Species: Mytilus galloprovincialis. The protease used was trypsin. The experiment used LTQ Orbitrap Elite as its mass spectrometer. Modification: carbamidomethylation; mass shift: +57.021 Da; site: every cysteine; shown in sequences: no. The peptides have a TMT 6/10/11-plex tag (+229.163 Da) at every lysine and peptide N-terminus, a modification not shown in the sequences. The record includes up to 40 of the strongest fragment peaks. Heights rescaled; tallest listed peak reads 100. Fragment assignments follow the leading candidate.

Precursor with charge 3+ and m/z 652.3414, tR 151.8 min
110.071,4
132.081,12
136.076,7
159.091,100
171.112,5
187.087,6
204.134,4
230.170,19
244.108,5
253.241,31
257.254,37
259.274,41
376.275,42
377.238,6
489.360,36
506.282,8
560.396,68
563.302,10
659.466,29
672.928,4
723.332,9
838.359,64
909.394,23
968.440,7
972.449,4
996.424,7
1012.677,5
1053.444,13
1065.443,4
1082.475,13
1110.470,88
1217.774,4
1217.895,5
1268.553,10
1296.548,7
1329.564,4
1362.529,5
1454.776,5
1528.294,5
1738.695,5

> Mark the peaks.
376.275 y1, 489.360 y2, 560.396 y3, 659.466 y4, 377.238 b1, 506.282 b2, 563.302 b3, 723.332 b4, 838.359 b5, 909.394 b6, 996.424 b7, 1053.444 b8, 1110.470 b9, 1296.548 b10, 968.440 a7, 1082.475 a9, 1268.553 a10, 171.112 internal VA, 244.108 internal GW, 159.091 W immonium, 230.170 tag ion

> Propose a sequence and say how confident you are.
FEGCDASGGWVAIK
P(correct): 99%

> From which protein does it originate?
Uncharacterized protein (MGAL_10B077567, A0A8B6HIV7), residues 489 to 502.

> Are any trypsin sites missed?
Zero missed sites.